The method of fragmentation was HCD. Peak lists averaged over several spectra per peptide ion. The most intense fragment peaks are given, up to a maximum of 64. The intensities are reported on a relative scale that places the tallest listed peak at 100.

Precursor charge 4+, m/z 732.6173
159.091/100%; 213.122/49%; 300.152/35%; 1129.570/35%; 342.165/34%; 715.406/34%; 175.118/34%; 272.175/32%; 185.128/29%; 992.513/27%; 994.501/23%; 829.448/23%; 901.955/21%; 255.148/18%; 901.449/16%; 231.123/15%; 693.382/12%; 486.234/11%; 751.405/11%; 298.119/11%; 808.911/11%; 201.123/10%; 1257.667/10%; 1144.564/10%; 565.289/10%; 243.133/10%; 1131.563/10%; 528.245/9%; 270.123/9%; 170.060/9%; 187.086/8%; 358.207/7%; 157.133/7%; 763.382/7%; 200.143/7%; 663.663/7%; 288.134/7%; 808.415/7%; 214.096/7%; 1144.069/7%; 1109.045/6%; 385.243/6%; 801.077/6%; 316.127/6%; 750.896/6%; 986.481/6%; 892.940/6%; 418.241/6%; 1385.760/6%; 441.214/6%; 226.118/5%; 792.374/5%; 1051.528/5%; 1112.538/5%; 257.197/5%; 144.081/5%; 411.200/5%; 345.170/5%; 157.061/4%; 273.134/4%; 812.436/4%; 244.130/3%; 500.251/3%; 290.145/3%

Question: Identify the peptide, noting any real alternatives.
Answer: {"A(fo)LEWLADIWWDDKKHYNPSLKDR": "99%"}

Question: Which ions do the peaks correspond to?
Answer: 159.091 -> imm W | 213.122 -> b2 | 300.152 -> internal LAD | 1129.570 -> y9 | 342.165 -> b3 | 715.406 -> y6 | 175.118 -> y1 | 185.128 -> a2 | 992.513 -> y8 | 829.448 -> y7 | 901.955 -> y14^2 isotope | 901.449 -> y14^2 | 693.382 -> y11^2 | 486.234 -> internal WLAD | 298.119 -> internal EW-H2O | 808.911 -> y13^2 isotope | 201.123 -> internal SL | 1257.667 -> y10 | 1144.564 -> y18^2 isotope | 565.289 -> y9^2 | 243.133 -> internal LE | 528.245 -> b4 | 358.207 -> y6^2 | 288.134 -> internal EW-CO | 808.415 -> y13^2 | 1144.069 -> y18^2 | 316.127 -> internal EW | 750.896 -> y12^2 | 892.940 -> y14-NH3^2 | 418.241 -> y3 | 1385.760 -> y11 | 1112.538 -> y9-NH3 | 257.197 -> internal KK | 244.130 -> internal DK | 500.251 -> a4 | 290.145 -> y2

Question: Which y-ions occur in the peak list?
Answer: y1, y2, y3, y6, y7, y8, y9, y10, y11, y12, y13, y14 and y18.

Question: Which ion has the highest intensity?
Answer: That's imm W at m/z 159.091, in other words the immonium ion of tryptophan.

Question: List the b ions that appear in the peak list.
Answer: b2, b3 and b4.

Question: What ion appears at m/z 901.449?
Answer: The signal at m/z 901.449 corresponds to y14^2, namely the last 14 residues (WDDKKHYNPSLKDR), charge 2+.